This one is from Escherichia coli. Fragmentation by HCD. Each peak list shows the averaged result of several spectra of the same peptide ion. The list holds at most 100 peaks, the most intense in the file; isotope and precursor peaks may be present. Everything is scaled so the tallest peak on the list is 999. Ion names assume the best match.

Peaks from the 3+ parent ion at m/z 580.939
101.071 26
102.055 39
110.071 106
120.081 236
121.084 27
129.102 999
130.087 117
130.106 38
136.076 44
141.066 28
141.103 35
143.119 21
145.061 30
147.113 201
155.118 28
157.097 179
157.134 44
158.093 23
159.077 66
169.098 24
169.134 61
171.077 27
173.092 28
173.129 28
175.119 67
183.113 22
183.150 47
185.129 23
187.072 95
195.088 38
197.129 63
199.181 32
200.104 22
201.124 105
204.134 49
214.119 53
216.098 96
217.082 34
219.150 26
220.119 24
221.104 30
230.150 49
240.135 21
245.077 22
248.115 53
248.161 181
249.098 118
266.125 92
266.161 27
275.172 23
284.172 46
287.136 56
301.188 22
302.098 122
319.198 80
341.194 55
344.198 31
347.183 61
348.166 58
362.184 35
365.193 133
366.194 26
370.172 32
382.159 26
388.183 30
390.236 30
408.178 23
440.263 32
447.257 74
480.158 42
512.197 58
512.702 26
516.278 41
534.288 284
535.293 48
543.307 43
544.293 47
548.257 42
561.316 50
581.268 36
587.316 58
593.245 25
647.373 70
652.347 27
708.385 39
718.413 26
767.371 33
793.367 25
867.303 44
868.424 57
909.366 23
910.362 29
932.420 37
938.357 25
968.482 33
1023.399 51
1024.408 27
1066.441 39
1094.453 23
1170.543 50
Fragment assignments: 147.113 = y1 | 248.161 = y2 | 319.198 = y3 | 390.236 = y4 | 447.257 = y5 | 534.288 = y6 | 647.373 = y7 | 718.413 = y8 | 1170.543 = y13 | 157.097 = b2 | 214.119 = b3 | 909.366 = b10 | 1023.399 = b11 | 130.087 = y1-NH3 | 230.150 = y2-H2O | 301.188 = y3-H2O | 516.278 = y6-H2O | 129.102 = a2 | 145.061 = int SG | 157.134 = int AI-CO | 159.077 = int GE-CO | 173.092 = int AT | 173.129 = int IS-CO | 183.113 = int IS-H2O | 185.129 = int AI | 187.072 = int GE | 200.104 = int GAA | 201.124 = int IS | 216.098 = int SGA | 217.082 = int ED-CO | 245.077 = int ED | 287.136 = int SGAA | 302.098 = int GED | 102.055 = imm E | 130.106 = a2 13C | 535.293 = y6 13C | 1024.408 = b11 13C
Best hit: GVGEDISDGGNAISGAATK with a sodium ion in place of a proton (+21.982 Da) (unlocalised) - very high
Source protein: Entericidin B (ecnB, P0ADB7)
Protein positions: 27-45